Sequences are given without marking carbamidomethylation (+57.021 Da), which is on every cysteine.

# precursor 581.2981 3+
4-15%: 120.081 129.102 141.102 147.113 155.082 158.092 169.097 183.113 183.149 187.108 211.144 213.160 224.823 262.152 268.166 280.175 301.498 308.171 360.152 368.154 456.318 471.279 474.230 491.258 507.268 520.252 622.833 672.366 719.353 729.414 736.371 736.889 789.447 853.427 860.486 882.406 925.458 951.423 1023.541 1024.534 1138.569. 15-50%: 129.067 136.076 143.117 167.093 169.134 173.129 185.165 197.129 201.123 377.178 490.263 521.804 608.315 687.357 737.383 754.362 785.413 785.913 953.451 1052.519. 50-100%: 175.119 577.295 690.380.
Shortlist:
#1 AGAPLGHDYAVISLSDR [90%]
Modified residues: none | Elemental formula: C76H120N22O25 | Calculated mass: 1740.8795 Da | Precursor error: -4.0 ppm | Matched intensity: 57% | Bond coverage: 10 of 16 | Order not shown by the fragments: A1-G2, A3-H7, S15-D16
Ions assigned: 129.07 is b2, 136.08 is imm Y, 141.10 is int(AP-CO), 158.09 is y1-NH3, 169.10 is int(AP), 173.13 is int(IS-CO), 175.12 is y1, 183.11 is int(IS-H2O), 183.15 is int(PL-CO), 185.17 is int(VI-CO), 201.12 is int(IS), 211.14 is int(PL), 213.16 is int(VI), 268.17 is int(PLG), 308.17 is int(LGH), 360.15 is y3-NH3, 377.18 is y3, 490.26 is y4, 520.25 is int(PLGHD), 577.30 is y5, 672.37 is y6-H2O, 690.38 is y6, 719.35 is b8, 789.45 is y7, 860.49 is y8, 882.41 is b9, 925.46 is a10, 953.45 is b10, 1023.54 is y9, 1052.52 is b11, 1138.57 is y10

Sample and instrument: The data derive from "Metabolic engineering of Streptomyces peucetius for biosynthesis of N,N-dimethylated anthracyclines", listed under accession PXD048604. The sample was sourced from Streptomyces peucetius subsp. caesius. Cleavage enzyme: trypsin. Instrument: Q Exactive HF (fragmentation by HCD).